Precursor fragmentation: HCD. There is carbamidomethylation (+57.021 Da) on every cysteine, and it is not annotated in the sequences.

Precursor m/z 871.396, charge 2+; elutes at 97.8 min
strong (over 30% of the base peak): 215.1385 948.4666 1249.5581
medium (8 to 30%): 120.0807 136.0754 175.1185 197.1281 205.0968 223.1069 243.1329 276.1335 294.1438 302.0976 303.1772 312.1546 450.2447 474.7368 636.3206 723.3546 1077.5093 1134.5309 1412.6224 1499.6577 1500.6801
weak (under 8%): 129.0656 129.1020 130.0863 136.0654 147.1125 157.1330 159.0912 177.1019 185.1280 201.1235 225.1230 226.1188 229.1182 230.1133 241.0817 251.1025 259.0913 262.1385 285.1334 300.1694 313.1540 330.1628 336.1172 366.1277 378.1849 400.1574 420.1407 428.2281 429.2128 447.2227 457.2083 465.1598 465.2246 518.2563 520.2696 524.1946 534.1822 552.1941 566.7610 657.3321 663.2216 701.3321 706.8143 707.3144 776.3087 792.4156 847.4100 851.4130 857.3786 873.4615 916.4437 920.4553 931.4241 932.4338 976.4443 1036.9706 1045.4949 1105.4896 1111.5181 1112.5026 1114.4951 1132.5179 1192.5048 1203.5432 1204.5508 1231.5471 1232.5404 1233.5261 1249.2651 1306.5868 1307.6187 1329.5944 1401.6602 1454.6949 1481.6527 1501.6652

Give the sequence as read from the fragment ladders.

Precursor (2+) at m/z 871.396: neutral mass 1740.777 Da.

Take water plus a proton (19.018) as the start and read the y series from the C-terminus:
y1 175.1185: +156.1007 = R
y2 303.1772: +128.0587 = Q
y3 450.2447: +147.0675 = F
y4 636.3206: +186.0759 = W
y5 723.3546: +87.0340 = S
y6 851.4130: +128.0584 = Q
y7 948.4666: +97.0536 = P
y8 1077.5093: +129.0427 = E
y9 1134.5309: +57.0216 = G
y10 1249.5581: +115.0272 = a mass that would fit D
y11 1412.6224: +163.0643 = Y
y12 1499.6577: +87.0353 = S
The last y ion falls 242.13 short of MH+, which corresponds to possibly E + L/I, or K + N (order not shown)

b series, N-terminal end first, starting from the mass of a proton (1.007):
b2 243.1329: +242.1256 = possibly E + L/I, or K + N (order not shown)
b3 330.1628: +87.0299 = S

What the steps support is (242.1256 Da)SY(115.0272 Da)GEPQSWFQR; they leave the rest open.

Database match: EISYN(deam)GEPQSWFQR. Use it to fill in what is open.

The gap of 242.1256 is EI, calculated 242.127.
The gap of 115.0272 is N(deam), calculated 115.027.
Its calculated mass is 1740.774 Da, and the precursor gives 1740.777.

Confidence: 99%
Fragment ions: 120.08 [imm. F] | 136.08 [imm. Y] | 159.09 [imm. W] | 175.12 [y1] | 201.12 [internal IS] | 215.14 [a2] | 223.11 [internal SY-CO] | 225.12 [b2-H2O] | 226.12 [internal PQ] | 243.13 [b2] | 251.10 [internal SY] | 276.13 [internal FQ] | 302.10 [internal N(deam)GE] | 303.18 [y2] | 312.15 [b3-H2O] | 330.16 [b3] | 336.12 [internal YN(deam)G] | 366.13 [internal SYN(deam)] | 450.24 [y3] | 465.16 [internal YN(deam)GE] | 474.74 [y7++] | 636.32 [y4] | 706.81 [y11++] | 707.31 [y11++ isotope] | 723.35 [y5] | 776.31 [b7-H2O] | 851.41 [y6] | 948.47 [y7] | 1077.51 [y8] | 1134.53 [y9] | 1231.55 [y10-H2O] | 1232.54 [y10-NH3] | 1249.56 [y10] | 1412.62 [y11] | 1481.65 [y12-H2O] | 1499.66 [y12]